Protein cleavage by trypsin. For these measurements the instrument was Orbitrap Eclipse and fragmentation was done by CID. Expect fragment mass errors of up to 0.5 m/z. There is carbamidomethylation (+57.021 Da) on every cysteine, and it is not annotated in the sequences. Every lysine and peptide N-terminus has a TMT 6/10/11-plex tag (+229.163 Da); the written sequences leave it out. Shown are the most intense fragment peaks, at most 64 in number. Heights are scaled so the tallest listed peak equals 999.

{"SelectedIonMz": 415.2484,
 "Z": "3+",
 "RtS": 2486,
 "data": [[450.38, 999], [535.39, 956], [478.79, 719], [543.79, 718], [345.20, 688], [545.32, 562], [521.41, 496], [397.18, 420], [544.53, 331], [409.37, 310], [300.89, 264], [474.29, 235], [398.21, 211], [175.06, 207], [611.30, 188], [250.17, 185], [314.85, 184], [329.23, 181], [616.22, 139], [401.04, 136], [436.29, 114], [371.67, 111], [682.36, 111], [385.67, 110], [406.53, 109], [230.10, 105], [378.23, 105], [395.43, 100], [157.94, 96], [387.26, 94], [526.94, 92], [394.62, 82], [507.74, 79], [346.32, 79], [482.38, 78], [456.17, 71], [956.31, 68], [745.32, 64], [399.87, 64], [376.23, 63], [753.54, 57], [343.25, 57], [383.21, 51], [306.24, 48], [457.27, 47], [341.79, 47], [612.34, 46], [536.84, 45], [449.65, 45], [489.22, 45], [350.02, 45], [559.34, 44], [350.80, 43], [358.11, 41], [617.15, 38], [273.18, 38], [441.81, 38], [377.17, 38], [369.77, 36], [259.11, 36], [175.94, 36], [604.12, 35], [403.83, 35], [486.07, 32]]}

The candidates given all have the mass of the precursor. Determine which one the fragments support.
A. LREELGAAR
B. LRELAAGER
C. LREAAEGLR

The peptide is LREAAEGLR (C). Matches among the b and y ions: 7 for A, 10 for B and 16 for C.

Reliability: 99%
Peaks accounted for: 175.06 [y1+], 345.20 [y3+], 474.29 [y4+], 545.32 [y5+], 273.18 [y5++], 616.22 [y6+], 745.32 [y7+], 343.25 [b1+], 250.17 [b2++], 314.85 [b3++], 385.67 [b5++], 450.38 [b6++], 478.79 [b7++], 535.39 [b8++], 482.38 [b2-NH3+], 611.30 [b3-NH3+], 682.36 [b4-NH3+], 409.37 [parent-H2O+++], 612.34 [b3-NH3+ isotope], 617.15 [y6+ isotope]